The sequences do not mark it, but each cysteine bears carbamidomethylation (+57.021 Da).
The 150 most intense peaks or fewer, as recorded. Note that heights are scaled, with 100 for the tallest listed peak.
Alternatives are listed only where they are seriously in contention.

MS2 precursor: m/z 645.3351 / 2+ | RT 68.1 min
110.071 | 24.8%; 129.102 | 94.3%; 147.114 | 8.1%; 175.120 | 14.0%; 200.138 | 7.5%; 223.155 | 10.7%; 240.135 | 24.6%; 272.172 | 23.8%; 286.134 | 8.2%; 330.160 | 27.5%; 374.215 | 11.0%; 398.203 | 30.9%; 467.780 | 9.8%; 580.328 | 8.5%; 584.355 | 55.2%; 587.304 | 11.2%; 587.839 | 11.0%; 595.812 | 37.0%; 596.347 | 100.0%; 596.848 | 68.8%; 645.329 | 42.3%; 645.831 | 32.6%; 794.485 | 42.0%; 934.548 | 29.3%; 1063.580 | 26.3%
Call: KEAS[+79.9663]PIPIAQR (firm)
Monoisotopic mass: 1288.6541 Da; Error: +1.2 ppm; Bonds covered: 4 of 10; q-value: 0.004; Species: Caenorhabditis elegans; Neutral mass: 1288.656 Da
Explained peaks: 175.120 = y1, 240.135 = b2-H2O, 374.215 = y3, 398.203 = b4-H3PO4, 467.780 = y9-H3PO4++, 584.355 = y5, 596.347 = p-H3PO4++, 596.848 = p-H3PO4++ isotope, 794.485 = y7, 934.548 = y9-H3PO4, 1063.580 = y10-H3PO4

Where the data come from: The biological source of the sample is Caenorhabditis elegans. Digestion of the proteins employed trypsin. The fragmentation method was HCD, and the measurements were made on Q Exactive HF.